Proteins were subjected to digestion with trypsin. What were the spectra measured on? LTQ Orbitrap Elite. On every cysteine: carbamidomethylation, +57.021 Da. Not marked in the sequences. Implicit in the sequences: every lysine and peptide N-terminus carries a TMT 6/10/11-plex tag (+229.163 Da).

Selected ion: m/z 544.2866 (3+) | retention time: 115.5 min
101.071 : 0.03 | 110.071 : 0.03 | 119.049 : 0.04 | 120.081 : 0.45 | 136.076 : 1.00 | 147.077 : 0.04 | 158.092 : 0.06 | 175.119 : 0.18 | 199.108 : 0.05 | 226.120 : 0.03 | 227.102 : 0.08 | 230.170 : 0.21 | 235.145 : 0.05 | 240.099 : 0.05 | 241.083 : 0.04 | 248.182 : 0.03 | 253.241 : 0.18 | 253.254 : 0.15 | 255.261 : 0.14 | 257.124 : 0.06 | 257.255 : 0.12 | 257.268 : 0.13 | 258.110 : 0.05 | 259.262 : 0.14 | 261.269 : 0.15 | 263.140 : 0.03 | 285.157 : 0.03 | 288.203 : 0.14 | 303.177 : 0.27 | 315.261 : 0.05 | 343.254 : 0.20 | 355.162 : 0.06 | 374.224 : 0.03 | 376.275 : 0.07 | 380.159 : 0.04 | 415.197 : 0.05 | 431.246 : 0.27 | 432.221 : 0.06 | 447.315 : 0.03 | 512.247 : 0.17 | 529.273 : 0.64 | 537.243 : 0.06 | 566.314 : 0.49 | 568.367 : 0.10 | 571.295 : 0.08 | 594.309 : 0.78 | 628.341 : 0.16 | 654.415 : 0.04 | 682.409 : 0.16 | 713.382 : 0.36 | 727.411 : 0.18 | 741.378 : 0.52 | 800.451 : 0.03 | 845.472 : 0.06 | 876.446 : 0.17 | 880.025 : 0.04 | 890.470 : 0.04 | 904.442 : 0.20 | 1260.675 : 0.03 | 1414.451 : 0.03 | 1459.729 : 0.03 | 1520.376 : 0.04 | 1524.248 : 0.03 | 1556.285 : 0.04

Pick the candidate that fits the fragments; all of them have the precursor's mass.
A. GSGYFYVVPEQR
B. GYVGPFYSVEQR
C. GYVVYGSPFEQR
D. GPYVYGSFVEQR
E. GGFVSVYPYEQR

Candidate A: GSGYFYVVPEQR.

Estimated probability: 99%
Labelled peaks: {"101.071": "imm Q", "120.081": "imm F", "136.076": "imm Y", "158.092": "y(1)-NH3", "175.119": "y(1)", "199.108": "PE-CO internal", "227.102": "PE internal", "230.170": "intact tag", "235.145": "YV-CO internal", "240.099": "EQ-H2O internal", "258.110": "EQ internal", "263.140": "YV internal", "303.177": "y(2)", "355.162": "PEQ internal", "374.224": "b(2)", "415.197": "y(3)-NH3", "431.246": "b(3)", "432.221": "y(3)", "512.247": "y(4)-NH3", "529.273": "y(4)", "566.314": "a(4)", "594.309": "b(4)", "628.341": "y(5)", "713.382": "a(5)", "727.411": "y(6)", "741.378": "b(5)", "876.446": "a(6)", "890.470": "y(7)", "904.442": "b(6)"}